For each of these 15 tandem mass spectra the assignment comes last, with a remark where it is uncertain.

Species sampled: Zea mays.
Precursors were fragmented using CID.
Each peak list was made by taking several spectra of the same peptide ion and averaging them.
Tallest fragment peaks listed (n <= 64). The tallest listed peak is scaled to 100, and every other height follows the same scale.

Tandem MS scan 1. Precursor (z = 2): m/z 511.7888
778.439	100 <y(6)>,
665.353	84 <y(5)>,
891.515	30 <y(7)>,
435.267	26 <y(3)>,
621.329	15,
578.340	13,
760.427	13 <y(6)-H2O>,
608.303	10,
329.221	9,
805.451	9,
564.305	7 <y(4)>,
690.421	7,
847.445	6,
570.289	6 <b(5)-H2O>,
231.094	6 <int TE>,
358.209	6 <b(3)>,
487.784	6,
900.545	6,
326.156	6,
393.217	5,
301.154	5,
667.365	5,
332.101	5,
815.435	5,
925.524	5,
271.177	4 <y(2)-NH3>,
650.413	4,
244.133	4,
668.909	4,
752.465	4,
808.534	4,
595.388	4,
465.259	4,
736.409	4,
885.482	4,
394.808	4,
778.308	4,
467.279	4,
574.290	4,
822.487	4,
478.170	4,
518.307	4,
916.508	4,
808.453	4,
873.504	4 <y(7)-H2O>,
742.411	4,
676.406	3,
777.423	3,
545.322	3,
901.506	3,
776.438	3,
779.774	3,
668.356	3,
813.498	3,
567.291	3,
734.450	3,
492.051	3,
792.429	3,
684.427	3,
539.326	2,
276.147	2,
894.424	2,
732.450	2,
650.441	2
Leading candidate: MLITEFLR
Chance of being right: 0.99
Mods: none
Monoisotopic mass: 1021.5630 Da
Bond coverage: 5 of 7

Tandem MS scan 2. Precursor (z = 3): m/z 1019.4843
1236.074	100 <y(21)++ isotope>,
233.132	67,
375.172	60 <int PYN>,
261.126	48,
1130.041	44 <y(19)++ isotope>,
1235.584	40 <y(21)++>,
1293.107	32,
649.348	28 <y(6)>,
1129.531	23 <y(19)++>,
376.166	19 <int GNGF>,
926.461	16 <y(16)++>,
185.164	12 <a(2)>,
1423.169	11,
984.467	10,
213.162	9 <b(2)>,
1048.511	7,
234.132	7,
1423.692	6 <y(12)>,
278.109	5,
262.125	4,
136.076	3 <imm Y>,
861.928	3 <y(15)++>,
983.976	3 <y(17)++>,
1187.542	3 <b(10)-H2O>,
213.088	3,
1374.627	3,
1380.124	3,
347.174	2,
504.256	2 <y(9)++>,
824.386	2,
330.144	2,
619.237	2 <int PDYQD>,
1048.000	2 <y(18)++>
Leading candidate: LVPYNPDYQDESVLWTESRDVGNGFR
Chance of being right: 0.90
Mods: none
Monoisotopic mass: 3055.4312 Da
Bond coverage: 10 of 25

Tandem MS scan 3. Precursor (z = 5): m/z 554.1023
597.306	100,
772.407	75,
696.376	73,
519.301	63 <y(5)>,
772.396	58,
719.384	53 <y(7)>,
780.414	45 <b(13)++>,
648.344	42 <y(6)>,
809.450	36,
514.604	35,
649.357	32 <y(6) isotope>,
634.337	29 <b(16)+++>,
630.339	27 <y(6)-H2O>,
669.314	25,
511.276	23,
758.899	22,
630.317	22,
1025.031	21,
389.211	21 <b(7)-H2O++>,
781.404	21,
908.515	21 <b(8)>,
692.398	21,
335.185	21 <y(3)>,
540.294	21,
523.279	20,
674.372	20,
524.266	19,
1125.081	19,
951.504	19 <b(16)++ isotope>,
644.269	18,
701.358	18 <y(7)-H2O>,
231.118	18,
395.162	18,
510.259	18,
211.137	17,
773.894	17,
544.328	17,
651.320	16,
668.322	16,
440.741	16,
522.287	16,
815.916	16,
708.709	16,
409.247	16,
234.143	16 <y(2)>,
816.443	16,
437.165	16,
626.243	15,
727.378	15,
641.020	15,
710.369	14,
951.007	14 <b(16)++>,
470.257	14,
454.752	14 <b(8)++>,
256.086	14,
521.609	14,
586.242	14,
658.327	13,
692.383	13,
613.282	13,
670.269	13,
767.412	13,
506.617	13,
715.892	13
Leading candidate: LLQHTTTIYLHHTIVEFAEALTSK
Chance of being right: 0.90
Mods: none
Monoisotopic mass: 2765.4752 Da
Bond coverage: 8 of 23

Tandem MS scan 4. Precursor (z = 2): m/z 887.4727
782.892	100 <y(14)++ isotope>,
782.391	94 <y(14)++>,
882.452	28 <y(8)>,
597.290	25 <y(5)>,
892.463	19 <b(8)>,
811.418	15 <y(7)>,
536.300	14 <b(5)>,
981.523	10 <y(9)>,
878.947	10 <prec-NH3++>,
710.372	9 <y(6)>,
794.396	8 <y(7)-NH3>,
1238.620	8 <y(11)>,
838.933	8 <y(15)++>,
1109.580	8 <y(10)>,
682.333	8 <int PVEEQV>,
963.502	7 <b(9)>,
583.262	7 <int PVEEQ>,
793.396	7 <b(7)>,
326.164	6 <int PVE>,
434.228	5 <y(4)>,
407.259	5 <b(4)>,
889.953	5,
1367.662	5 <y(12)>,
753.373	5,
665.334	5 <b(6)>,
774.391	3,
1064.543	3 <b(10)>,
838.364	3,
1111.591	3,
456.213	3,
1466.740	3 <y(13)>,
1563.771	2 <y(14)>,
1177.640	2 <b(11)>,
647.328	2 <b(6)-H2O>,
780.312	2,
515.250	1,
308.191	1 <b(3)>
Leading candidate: PLPVEEQVATIYTGTR
Chance of being right: 0.99
Mods: none
Monoisotopic mass: 1772.9309 Da
Bond coverage: 12 of 15

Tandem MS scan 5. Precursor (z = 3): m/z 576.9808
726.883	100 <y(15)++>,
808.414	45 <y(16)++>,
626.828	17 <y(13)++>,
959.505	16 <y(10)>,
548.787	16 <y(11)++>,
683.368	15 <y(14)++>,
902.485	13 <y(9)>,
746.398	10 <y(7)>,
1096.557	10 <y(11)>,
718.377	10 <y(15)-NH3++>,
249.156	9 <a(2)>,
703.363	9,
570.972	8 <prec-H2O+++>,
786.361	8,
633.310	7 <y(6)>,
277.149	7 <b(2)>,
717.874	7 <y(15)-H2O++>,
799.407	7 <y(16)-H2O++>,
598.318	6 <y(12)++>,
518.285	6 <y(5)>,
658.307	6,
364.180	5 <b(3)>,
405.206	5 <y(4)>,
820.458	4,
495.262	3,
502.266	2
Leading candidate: LYSIGVHGGVIDLSGNK
Chance of being right: 0.99
Mods: none
Monoisotopic mass: 1727.9206 Da
Bond coverage: 12 of 16

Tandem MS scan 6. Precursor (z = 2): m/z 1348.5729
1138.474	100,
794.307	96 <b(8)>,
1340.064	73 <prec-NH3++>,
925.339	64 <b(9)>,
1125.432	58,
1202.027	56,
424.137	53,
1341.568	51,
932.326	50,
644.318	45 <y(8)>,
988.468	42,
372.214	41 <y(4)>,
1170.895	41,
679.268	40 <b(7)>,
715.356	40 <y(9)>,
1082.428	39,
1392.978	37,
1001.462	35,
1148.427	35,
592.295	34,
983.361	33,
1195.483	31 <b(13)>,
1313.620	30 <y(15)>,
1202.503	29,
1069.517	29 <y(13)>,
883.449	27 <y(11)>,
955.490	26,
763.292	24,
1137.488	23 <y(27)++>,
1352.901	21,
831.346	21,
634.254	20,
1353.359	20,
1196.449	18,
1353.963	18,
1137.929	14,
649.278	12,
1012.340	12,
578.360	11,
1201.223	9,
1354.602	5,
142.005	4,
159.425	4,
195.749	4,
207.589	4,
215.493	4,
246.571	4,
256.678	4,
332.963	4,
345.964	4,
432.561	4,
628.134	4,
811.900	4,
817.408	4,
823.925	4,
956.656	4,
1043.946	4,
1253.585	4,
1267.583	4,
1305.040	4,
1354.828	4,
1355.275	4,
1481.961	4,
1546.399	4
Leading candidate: MYQGAGADMGAAAGMDEDAPAAGGSAAGPK
Chance of being right: 0.90
Mods: none
Monoisotopic mass: 2695.1313 Da
Bond coverage: 11 of 29

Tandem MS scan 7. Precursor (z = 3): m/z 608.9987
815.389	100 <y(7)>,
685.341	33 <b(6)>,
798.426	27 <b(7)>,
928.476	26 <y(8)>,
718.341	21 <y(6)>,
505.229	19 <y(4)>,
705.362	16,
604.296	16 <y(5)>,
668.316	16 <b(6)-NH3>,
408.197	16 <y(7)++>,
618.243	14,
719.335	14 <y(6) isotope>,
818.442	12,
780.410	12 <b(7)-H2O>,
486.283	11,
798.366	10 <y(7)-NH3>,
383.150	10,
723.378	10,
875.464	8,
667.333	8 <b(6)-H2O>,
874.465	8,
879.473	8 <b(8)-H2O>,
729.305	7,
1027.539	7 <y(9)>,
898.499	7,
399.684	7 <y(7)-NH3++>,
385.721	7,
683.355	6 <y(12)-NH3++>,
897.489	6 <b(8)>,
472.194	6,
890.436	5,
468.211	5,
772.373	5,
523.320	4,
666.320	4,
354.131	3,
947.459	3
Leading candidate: LTVEQNIVLPNVSNER
Chance of being right: 0.90
Mods: none
Monoisotopic mass: 1823.9741 Da
Bond coverage: 7 of 15

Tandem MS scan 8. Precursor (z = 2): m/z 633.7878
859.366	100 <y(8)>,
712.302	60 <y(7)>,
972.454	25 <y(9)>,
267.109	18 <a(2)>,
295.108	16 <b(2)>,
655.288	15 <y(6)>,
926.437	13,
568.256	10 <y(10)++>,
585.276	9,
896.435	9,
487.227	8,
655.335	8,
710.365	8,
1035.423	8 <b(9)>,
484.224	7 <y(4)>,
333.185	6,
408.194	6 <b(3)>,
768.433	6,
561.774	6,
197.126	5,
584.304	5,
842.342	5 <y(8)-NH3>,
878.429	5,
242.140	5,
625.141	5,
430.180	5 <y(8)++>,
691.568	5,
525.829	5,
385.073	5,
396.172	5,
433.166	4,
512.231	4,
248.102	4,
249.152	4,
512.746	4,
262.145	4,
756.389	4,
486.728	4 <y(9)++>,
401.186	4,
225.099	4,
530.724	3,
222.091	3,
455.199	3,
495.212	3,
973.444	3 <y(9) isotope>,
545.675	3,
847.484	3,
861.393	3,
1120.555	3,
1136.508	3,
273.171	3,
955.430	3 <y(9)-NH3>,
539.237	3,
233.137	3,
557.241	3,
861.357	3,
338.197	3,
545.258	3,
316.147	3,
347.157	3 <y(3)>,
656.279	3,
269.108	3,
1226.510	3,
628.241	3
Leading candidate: MYIFGGNHN[+0.9840]GR
Chance of being right: 0.99
Mods: deamidation on N9
Monoisotopic mass: 1265.5611 Da
Bond coverage: 8 of 10

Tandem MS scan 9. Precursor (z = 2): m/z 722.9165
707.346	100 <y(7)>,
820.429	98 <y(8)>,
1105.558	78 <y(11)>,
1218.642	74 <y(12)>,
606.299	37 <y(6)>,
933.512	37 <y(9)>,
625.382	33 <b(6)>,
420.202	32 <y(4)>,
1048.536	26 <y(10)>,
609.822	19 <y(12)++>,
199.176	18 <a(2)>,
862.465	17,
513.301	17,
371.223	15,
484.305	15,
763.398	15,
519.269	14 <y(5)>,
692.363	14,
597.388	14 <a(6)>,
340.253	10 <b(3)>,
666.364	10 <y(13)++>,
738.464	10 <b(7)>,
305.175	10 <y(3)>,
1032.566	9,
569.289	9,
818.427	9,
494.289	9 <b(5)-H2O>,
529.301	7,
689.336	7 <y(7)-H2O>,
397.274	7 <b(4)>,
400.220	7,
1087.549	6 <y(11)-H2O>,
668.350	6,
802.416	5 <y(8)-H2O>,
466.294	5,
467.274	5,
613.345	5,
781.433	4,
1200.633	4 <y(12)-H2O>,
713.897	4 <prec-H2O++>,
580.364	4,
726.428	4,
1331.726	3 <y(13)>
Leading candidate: LILGDIITSVN[+0.9840]GTK
Chance of being right: 0.99
Mods: deamidation on N11
Monoisotopic mass: 1443.8185 Da
Bond coverage: 11 of 13

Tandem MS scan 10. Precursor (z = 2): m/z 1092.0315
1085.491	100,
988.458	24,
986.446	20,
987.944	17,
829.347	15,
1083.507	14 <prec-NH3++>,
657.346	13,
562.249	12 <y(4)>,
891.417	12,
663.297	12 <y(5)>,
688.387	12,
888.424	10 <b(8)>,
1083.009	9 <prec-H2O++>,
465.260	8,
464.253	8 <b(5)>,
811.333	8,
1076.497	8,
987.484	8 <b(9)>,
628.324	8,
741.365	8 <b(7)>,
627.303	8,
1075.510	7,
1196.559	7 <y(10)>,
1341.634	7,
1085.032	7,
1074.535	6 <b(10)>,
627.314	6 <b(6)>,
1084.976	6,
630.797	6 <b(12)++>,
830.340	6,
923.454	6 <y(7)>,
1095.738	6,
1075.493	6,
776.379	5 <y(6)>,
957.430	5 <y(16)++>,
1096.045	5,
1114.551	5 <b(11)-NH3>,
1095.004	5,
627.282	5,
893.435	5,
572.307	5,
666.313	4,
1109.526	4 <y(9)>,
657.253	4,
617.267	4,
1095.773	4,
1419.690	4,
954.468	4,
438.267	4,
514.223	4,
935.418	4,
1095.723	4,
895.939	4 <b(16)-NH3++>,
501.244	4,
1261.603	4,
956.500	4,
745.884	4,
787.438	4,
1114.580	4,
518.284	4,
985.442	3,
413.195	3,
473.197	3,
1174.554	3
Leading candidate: LVGGHYNFVSGEFLTWDNK
Chance of being right: 0.99
Mods: none
Monoisotopic mass: 2182.0484 Da
Bond coverage: 11 of 18

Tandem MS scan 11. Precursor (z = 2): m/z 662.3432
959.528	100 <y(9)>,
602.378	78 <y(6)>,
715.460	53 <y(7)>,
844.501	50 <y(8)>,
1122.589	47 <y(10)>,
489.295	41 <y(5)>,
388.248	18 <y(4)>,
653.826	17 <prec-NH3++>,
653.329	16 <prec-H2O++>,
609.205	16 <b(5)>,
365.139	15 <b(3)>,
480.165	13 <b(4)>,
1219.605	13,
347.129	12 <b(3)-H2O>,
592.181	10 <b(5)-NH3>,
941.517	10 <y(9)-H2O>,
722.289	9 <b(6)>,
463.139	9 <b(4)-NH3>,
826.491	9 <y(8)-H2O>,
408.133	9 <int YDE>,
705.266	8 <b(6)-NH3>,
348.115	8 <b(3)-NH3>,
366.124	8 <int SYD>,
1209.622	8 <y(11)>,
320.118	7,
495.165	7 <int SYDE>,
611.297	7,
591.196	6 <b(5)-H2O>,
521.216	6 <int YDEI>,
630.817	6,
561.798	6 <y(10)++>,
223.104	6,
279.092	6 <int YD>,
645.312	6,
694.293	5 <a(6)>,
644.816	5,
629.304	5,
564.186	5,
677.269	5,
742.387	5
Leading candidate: NSYDEILTGLAK
Chance of being right: 0.99
Mods: none
Monoisotopic mass: 1322.6718 Da
Bond coverage: 8 of 11

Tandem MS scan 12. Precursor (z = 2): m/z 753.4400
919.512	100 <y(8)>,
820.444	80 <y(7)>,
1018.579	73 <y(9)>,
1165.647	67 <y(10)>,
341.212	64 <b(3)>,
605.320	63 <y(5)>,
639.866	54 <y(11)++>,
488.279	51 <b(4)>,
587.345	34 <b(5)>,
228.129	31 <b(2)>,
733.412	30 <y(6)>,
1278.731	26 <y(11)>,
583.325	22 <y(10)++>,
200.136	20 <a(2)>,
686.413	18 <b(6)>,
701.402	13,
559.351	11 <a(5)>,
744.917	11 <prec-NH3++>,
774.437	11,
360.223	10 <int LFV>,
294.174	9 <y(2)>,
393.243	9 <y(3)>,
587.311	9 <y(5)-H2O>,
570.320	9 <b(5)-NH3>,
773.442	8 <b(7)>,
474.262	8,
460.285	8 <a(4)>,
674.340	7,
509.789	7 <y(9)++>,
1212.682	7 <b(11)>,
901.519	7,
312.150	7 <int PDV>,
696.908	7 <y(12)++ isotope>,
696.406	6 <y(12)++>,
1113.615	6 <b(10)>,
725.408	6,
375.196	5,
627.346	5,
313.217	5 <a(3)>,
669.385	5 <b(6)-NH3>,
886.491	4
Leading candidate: NILFVVSKPDVFK
Chance of being right: 0.99
Mods: none
Monoisotopic mass: 1504.8654 Da
Bond coverage: 10 of 12

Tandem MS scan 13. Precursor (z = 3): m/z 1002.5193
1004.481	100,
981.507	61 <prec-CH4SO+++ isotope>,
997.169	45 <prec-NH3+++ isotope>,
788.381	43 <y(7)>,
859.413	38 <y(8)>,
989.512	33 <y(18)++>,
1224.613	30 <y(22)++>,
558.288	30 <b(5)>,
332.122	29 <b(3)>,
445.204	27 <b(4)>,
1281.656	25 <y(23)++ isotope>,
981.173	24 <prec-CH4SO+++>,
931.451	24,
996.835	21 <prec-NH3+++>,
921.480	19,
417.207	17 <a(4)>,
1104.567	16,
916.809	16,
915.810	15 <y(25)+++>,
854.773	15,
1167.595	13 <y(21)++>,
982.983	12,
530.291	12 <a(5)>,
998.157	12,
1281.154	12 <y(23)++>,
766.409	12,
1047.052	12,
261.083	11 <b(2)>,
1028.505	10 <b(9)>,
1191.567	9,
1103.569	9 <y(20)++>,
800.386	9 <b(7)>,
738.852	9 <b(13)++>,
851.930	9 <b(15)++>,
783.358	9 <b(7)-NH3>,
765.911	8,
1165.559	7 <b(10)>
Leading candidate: MEALLNQDIHPVDILLM[+15.9949]LAASEGDRPK
Chance of being right: 0.90
Mods: oxidation on M17
Monoisotopic mass: 3004.5362 Da
Bond coverage: 12 of 26

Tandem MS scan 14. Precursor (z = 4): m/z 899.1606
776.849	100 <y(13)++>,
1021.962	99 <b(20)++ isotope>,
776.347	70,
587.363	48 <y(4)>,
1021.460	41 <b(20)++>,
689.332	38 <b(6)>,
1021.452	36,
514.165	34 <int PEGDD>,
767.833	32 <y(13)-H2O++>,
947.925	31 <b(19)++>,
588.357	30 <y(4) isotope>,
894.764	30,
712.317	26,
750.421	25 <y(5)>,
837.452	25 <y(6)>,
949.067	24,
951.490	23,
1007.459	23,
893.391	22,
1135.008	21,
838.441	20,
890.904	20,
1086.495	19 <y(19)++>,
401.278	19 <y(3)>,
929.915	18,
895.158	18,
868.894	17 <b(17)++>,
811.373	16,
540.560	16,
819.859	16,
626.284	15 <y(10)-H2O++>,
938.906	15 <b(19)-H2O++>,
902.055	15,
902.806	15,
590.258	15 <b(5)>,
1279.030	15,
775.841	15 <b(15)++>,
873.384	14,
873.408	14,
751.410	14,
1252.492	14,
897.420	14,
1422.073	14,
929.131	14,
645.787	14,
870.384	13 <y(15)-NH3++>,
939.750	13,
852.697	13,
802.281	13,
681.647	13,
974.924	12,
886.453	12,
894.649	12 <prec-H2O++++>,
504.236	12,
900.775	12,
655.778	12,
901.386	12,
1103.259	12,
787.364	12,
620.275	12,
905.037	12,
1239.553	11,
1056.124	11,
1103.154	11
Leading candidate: LHSHDVPYGSGSGQQSVTGFPEGDDSN[+0.9840]SYWIIR
Chance of being right: 0.75
Next best: LHSHDVPYGSGSGQ[+0.9840]QSVTGFPEGDDSNSYWIIR - 0.10; something unlisted - 0.15
The peaks do not settle the modification site.

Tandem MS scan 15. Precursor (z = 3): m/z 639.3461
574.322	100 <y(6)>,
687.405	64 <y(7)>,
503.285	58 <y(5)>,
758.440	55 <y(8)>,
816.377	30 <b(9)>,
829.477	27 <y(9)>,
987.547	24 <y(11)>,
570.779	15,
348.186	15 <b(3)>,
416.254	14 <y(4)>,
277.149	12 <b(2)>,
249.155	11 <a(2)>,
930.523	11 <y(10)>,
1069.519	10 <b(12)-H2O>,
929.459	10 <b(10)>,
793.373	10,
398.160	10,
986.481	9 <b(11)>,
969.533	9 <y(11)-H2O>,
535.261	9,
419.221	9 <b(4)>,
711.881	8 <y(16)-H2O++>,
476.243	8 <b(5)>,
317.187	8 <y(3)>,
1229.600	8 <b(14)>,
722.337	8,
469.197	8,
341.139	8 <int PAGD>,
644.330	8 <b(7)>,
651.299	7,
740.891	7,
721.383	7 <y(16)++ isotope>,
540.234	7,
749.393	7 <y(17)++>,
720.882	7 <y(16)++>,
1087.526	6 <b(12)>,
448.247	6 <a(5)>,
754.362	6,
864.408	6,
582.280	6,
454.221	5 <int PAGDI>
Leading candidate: LYAAGPAGDIGTAALASVAAR
Chance of being right: 0.99
Mods: none
Monoisotopic mass: 1915.0163 Da
Bond coverage: 15 of 20